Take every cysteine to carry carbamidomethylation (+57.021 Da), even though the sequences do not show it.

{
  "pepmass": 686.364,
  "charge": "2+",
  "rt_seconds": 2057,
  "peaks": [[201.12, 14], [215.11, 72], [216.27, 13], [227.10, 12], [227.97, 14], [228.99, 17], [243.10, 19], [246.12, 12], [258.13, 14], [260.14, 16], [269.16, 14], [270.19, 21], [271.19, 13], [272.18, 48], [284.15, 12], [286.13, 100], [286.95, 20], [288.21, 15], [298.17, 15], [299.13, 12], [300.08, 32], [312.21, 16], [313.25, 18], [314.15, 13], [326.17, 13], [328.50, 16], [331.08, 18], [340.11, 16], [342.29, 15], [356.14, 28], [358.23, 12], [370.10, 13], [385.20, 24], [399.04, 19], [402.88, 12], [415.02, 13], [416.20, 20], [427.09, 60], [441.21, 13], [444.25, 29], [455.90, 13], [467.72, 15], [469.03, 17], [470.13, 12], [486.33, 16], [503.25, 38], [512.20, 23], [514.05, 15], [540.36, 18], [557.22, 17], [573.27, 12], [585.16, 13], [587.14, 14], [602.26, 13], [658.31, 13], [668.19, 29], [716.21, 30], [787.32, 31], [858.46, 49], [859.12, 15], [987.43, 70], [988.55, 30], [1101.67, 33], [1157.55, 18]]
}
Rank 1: DVAVEAANVSQIR
P(correct): 99%
Could also be: none
Elemental formula: C57H98N18O21 | Monoisotopic mass: 1370.7154 Da | Intensity explained: 40% | Backbone bonds with an ion: 10 of 12 | Protein match: DNA repair protein RecN (recN, P17894) | Position in protein: 357-369 | Species: Bacillus subtilis | Observed mass: 1370.713 Da | Order not shown by the fragments: D1-V2, I12-R13
Peak identities: b2 (215.11), a3 (258.13), y2-18 (270.19), b3 (286.13), y2 (288.21), b4 (385.20), y3 (416.20), y4 (503.25), a6 (557.22), b6 (585.16), y5 (602.26), y6 (716.21), y7 (787.32), y8 (858.46), y9 (987.43), y9+i (988.55), y11 (1157.55)

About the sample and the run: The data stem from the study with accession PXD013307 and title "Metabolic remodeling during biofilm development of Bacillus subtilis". organism=Bacillus subtilis subsp. subtilis NCIB 3610 = ATCC 6051 = DSM 10. The sample: strain: NCIB 3610; material: pellicle biofilm cells; time: 32 h. The peptides come from proteins digested with trypsin. Fragmentation used: HCD. MS2 resolution: low (0.5 m/z tolerance).